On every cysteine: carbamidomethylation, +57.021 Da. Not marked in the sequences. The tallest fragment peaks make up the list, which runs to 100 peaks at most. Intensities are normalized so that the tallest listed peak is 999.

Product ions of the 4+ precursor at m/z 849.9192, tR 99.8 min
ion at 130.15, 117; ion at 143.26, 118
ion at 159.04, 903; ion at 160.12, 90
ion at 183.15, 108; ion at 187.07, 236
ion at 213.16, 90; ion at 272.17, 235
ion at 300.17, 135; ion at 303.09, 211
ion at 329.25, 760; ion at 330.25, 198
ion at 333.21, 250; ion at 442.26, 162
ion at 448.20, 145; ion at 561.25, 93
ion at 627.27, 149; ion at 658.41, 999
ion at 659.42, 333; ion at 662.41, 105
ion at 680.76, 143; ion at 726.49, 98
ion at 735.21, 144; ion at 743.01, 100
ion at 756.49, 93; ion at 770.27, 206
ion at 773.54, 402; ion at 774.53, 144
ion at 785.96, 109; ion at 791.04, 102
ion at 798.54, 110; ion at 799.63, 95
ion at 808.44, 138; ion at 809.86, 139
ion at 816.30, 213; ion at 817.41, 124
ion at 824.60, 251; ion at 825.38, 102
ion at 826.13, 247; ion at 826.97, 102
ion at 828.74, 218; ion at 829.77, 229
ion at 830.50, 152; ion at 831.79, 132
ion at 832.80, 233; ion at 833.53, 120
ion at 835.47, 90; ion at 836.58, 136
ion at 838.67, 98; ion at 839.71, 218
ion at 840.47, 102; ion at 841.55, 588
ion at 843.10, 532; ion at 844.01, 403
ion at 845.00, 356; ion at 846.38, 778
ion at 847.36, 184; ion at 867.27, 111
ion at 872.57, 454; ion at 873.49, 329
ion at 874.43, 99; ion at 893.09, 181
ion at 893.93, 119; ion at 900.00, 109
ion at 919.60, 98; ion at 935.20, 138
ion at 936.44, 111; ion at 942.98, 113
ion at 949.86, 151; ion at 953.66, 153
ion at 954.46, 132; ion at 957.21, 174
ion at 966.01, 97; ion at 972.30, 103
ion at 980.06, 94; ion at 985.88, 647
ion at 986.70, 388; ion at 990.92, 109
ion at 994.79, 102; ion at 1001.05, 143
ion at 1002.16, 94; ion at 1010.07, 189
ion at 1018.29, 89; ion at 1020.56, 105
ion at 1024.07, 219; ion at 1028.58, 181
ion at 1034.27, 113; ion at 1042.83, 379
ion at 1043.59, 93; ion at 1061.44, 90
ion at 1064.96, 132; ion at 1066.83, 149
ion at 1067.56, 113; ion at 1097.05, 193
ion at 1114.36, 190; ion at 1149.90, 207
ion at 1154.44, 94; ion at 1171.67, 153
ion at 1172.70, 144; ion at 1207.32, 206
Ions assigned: y6 or b6 (658.41), W immonium (159.04), b3 (329.25), y26^3+ (985.88), y8 (872.57), y7 (773.54), y3 (333.21), b4 (442.26), y10 (1171.67), y4 (448.20), y7 M+1 (774.53), b2 (143.26), y20^2+ (1154.44), y5 (561.25)
Best candidate: AAWLSEETSDDPVRLGHDFVWIVDPIDGTR
Reliability: almost certain, 99%
Chemical formula: C152H226N40O49
Calculated mass: 3395.6422 Da
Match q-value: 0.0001
Residues the ladder does not order: S5-D10, D11-V20, W21-I22, D24-P25, G28-R30

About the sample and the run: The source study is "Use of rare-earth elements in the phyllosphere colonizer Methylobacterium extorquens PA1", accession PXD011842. The analysed material came from Methylorubrum extorquens PA1. Sample details: strain: PA1; material: bacterial cells; setting: in planta (Arabidopsis thaliana phyllosphere). The sample was digested using trypsin. Data were collected with HCD fragmentation on Orbitrap Fusion. Expect fragment mass errors of up to 0.5 m/z.